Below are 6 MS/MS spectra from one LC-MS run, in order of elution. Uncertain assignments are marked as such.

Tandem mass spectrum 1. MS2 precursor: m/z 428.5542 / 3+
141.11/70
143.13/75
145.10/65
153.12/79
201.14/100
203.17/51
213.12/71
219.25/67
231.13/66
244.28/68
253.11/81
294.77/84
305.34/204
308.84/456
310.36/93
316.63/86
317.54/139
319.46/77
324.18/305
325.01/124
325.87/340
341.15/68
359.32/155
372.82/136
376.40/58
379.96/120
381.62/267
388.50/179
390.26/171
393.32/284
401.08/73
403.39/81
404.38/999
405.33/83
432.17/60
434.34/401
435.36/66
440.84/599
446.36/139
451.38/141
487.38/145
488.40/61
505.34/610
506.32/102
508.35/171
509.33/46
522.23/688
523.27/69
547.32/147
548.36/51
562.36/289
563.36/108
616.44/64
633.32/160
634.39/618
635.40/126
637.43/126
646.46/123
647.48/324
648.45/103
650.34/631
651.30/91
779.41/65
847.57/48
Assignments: 316.63 y_4-H2O²⁺, 325.87 y_4²⁺, 372.82 b_4-H2O²⁺, 376.40 a_1, 390.26 y_5²⁺, 393.32 y_2, 404.38 b_1, 405.33 b_1 iso1, 440.84 y_6²⁺, 446.36 b_5²⁺, 487.38 b_2-H2O, 488.40 b_2-H2O iso1, 505.34 b_2, 506.32 b_2 iso1, 522.23 y_3, 523.27 y_3 iso1, 616.44 b_3-H2O, 633.32 y_4-NH3, 634.39 b_3, 635.40 b_3 iso1, 650.34 y_4, 651.30 y_4 iso1, 779.41 y_5
Assignment: [+304.2054]-VTEQEW[+31.9898]R (90%)
PTMs: an iTRAQ 8-plex tag on the N-terminus and dioxidation on W6

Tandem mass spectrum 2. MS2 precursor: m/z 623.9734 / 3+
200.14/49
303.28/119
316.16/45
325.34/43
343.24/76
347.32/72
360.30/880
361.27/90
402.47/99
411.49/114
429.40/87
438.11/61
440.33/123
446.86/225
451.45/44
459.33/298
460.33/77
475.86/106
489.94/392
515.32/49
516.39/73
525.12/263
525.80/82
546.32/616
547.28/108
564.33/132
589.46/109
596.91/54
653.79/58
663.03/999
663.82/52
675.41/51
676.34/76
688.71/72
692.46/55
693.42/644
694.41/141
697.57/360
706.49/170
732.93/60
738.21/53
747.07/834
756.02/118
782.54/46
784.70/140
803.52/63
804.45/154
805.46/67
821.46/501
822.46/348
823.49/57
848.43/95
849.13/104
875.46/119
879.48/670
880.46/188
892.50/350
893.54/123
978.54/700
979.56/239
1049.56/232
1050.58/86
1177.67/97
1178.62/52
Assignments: 303.28 y_2, 343.24 y_3-NH3, 360.30 y_3, 361.27 y_3 iso1, 402.47 y_7-H2O²⁺, 411.49 y_7²⁺, 440.33 b_5²⁺, 446.86 y_8²⁺, 459.33 y_4, 460.33 y_4 iso1, 489.94 b_6²⁺, 525.12 y_10²⁺, 546.32 y_5, 547.28 y_5 iso1, 564.33 b_2, 589.46 y_11²⁺ or b_8²⁺, 663.03 b_9²⁺, 693.42 y_6 or b_3, 697.57 b_10-H2O²⁺, 706.49 b_10²⁺, 747.07 b_11-H2O²⁺, 756.02 b_11²⁺, 784.70 b_12²⁺, 803.52 y_7-H2O, 804.45 b_4-H2O or y_7-NH3, 821.46 y_7, 848.43 b_13²⁺, 875.46 y_8-NH3, 879.48 b_5, 880.46 b_5 iso1, 892.50 y_8, 893.54 y_8 iso1, 978.54 b_6, 979.56 b_6 iso1, 1049.56 b_7, 1050.58 b_7 iso1, 1177.67 b_8 or y_11
Assignment: [+304.2054]-GW[+15.9949]EEGVAQM[+15.9949]SVGQR (70%)

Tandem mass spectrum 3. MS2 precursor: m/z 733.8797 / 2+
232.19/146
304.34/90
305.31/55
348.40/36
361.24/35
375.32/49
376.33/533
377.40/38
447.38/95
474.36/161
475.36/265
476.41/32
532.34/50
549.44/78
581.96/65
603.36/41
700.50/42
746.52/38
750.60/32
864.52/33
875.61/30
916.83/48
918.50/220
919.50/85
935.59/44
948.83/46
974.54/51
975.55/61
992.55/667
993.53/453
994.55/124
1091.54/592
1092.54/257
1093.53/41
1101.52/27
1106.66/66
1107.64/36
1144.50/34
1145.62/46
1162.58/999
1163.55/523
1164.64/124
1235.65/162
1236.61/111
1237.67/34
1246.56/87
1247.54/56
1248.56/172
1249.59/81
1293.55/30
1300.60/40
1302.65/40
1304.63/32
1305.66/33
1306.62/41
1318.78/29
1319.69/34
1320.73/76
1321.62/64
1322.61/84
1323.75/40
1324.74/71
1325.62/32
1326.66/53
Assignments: 232.19 y_2, 348.40 a_1, 361.24 y_3, 376.33 b_1, 377.40 b_1 iso1, 447.38 a_2, 474.36 y_4, 475.36 b_2, 476.41 b_2 iso1, 532.34 b_3, 603.36 y_5, 750.60 b_4, 864.52 b_5, 918.50 y_7-NH3, 919.50 y_7-NH3 iso1, 935.59 y_7, 974.54 y_8-H2O, 992.55 y_8, 1091.54 y_9, 1092.54 y_9 iso1, 1106.66 b_7, 1107.64 b_7 iso1, 1235.65 b_8, 1236.61 b_8 iso1
Assignment: [+304.2054]-AVGW[+31.9898]NELEGR (90%)
PTMs: an iTRAQ 8-plex tag on the N-terminus and dioxidation on W4

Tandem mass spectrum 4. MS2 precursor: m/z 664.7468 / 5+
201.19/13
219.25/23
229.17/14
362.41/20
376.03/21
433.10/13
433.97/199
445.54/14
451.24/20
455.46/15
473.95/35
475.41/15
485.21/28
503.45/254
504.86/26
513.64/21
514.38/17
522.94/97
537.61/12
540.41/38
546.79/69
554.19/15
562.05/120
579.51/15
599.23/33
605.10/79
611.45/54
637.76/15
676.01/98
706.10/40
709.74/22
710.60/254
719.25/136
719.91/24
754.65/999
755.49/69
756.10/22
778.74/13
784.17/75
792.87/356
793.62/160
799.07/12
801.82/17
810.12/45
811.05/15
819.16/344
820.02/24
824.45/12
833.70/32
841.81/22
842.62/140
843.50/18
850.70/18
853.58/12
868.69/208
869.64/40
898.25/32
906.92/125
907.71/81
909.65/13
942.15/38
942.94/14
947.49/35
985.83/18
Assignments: 433.97 b_2²⁺, 503.45 y_12³⁺, 504.86 y_8²⁺, 540.41 y_4, 611.45 b_5²⁺, 676.01 b_6²⁺, 706.10 y_11²⁺, 710.60 b_7-H2O²⁺, 719.25 b_7²⁺, 754.65 y_12²⁺, 792.87 b_8²⁺, 819.16 y_13²⁺, 842.62 b_9²⁺, 868.69 y_14²⁺, 906.92 b_10²⁺, 942.15 y_15²⁺
Assignment: [+304.2054]-EK[+304.2054]PEEESFVEPAW[+31.9898]LVQLQHVER (85%)
PTMs: an iTRAQ 8-plex tag on the N-terminus, an iTRAQ 8-plex tag on K2 and dioxidation on W13

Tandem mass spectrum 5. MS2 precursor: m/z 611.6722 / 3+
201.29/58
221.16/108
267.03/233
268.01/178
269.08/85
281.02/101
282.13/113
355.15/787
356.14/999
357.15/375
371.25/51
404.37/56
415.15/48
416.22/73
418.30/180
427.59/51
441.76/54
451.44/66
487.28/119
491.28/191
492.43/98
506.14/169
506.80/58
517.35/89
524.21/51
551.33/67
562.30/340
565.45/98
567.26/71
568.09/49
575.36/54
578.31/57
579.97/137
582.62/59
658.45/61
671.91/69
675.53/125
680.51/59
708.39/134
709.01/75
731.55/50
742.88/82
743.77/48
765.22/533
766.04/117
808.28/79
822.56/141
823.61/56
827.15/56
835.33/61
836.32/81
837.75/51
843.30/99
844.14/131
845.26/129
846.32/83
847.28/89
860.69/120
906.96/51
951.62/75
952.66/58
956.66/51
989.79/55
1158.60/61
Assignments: 404.37 y_3, 418.30 b_1, 487.28 y_8²⁺, 491.28 y_4, 517.35 b_2, 562.30 y_5, 579.97 b_7²⁺, 671.91 b_9²⁺, 675.53 y_6, 708.39 y_12²⁺, 731.55 b_4, 822.56 y_7, 823.61 y_7 iso1, 860.69 b_5, 1158.60 b_7
Assignment: [+304.2054]-LVTLEEFLASTQR plus a sodium ion in place of a proton (+21.982 Da), site not determined (90%)

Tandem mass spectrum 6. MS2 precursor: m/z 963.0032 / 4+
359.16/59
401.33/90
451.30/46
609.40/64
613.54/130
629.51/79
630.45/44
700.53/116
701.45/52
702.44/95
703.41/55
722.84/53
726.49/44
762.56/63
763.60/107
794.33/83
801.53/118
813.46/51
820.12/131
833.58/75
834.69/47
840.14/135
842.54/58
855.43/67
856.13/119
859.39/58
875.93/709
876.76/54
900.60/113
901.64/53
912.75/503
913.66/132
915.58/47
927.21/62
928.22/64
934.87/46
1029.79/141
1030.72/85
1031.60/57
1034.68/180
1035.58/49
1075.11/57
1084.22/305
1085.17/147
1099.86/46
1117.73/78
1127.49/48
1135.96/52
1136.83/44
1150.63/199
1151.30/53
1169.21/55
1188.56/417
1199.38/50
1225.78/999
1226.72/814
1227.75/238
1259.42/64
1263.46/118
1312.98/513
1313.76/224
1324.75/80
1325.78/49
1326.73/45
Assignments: 401.33 y_3, 613.54 y_11²⁺, 629.51 y_5, 700.53 y_6, 701.45 y_6 iso1, 763.60 b_10²⁺, 813.46 y_7, 820.12 b_11²⁺, 855.43 b_12²⁺, 900.60 y_8, 901.64 y_8 iso1, 912.75 b_13²⁺, 1029.79 y_9, 1030.72 y_9 iso1, 1034.68 b_15²⁺, 1075.11 b_16-H2O²⁺, 1084.22 b_16²⁺, 1199.38 b_18²⁺, 1225.78 y_11, 1226.72 y_11 iso1, 1263.46 b_19²⁺, 1312.98 b_20²⁺, 1324.75 y_12, 1325.78 y_12 iso1
Assignment: [+304.2054]-QGC[+57.0215]H[+15.9949]PFYESVIANPFVTEQVPVESLAEVLLR (35%) / [+304.2054]-QGC[+57.0215]HP[+15.9949]FYESVIANPFVTEQVPVESLAEVLLR (35%)
These differ only in where the modification sits.

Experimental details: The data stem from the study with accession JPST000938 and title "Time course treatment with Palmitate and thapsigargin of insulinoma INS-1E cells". Organism of origin: Rattus rattus. Conditions of this sample: material: INS-1E insulinoma cells; strain: INS-1E. Digestion of the proteins employed trypsin. Acquisition: CID on LTQ Orbitrap Velos. Fragment m/z values are accurate only to about 0.5.